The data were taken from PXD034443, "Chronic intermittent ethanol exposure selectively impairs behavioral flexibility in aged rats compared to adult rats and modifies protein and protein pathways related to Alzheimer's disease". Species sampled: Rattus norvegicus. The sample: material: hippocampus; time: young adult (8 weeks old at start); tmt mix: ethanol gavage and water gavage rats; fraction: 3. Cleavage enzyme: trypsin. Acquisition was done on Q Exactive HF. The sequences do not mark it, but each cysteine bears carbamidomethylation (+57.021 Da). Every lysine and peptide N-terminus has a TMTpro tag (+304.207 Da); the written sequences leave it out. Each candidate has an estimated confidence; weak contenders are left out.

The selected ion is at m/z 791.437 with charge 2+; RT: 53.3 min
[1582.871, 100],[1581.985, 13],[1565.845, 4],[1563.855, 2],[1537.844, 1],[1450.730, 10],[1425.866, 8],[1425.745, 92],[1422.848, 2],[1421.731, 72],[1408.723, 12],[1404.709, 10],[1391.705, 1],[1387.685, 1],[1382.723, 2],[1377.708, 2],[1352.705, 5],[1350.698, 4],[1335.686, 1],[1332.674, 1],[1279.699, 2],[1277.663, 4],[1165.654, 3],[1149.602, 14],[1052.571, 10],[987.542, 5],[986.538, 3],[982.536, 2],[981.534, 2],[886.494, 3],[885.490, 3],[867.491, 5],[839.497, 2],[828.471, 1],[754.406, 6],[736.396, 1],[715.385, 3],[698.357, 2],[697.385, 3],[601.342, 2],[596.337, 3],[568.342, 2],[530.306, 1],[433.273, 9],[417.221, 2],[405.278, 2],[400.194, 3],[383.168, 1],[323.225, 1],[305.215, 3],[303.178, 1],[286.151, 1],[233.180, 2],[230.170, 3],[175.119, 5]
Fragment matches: 175.119 y1 +R | 303.178 y2 +Q | 417.221 y3 +N | 530.306 y4 +I | 601.342 y5 +A | 715.385 y6 +N | 828.471 y7 +I | 885.490 y8 +G | 986.538 y9 +T | 1149.602 y10 +Y | 433.273 b1 +Q | 596.337 b2 +Y | 697.385 b3 +T | 754.406 b4 +G | 867.491 b5 +I | 981.534 b6 +N | 1052.571 b7 +A | 1165.654 b8 +I | 1279.699 b9 +N | 286.151 y2-17 | 400.194 y3-17 | 698.357 y6-17 | 736.396 b4-18 | 405.278 a1 | 568.342 a2 | 839.497 a5 | 305.215 intact tag | 886.494 y8 isotope | 982.536 b6 isotope
Candidate: QYTGINAINQR 99%
Modifications: only the fixed ones; Theoretical neutral mass: 1580.8595 Da; Matched intensity: 21%; Backbone bonds with an ion: 10 of 10; Protein: Actin related protein 3B (Actr3b, A0ABK0LJX9); Protein's organism: Rattus norvegicus; Neutral mass: 1580.859 Da; Stretches of unproven order: none